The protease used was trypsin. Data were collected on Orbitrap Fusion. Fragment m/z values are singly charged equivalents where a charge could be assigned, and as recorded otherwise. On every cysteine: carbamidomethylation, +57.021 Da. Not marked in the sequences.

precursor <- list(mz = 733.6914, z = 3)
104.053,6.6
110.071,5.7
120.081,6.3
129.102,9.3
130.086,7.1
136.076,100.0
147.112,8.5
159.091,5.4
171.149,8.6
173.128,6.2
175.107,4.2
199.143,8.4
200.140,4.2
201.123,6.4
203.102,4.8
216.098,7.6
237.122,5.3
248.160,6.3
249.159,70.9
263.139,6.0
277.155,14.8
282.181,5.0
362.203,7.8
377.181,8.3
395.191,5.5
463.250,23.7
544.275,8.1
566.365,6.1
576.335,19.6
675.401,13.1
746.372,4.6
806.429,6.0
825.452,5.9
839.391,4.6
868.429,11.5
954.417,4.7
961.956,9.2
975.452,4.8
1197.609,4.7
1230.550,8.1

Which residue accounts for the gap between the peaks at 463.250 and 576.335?
For a gap of 113.085, the match is leucine or isoleucine (L/I), with residue mass 113.084.

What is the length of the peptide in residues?
19 residues.

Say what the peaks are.
y1+ +K 147.11, y2+ +T 248.16, y3+ +N 362.20, y4+ +T 463.25, y5+ +I 576.34, y6+ +V 675.40, y7+ +M 806.43, y10+ +LDY 1197.61, y17++ 961.96, b2+ +YI 277.16, b11+ 1230.55, y1-H2O+ 129.10, y1-NH3+ 130.09, a2+ 249.16, TN internal 216.10, M immonium 104.05, H immonium 110.07, Y immonium 136.08

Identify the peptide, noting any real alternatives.
- YITESDHGVLDYMVITNTK	very high

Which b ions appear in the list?
b2 and b11.